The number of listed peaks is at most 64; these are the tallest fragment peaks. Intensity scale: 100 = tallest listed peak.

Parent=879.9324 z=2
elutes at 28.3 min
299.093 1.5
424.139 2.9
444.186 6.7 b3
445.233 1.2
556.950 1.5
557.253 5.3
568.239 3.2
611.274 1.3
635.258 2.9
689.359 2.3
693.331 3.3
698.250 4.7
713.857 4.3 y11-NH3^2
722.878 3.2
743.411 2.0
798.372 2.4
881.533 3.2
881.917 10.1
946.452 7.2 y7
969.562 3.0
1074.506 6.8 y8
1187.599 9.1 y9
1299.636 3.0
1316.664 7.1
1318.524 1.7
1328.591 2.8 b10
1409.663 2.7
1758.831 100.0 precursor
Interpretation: WEQQLQEEQEQKR
Match probability: 0.90
Modified residues: none
Chemical formula: C74H115N23O27
Error: +9.6 ppm
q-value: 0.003
From protein: LIM domain only protein 7 (LMO7, Q8WWI1)
Neutral mass: 1757.850 Da

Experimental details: Derived from Homo sapiens. Experimental condition: material: esophageal biopsy. Proteins were subjected to digestion with trypsin. Instrument for these spectra: timsTOF Pro 2.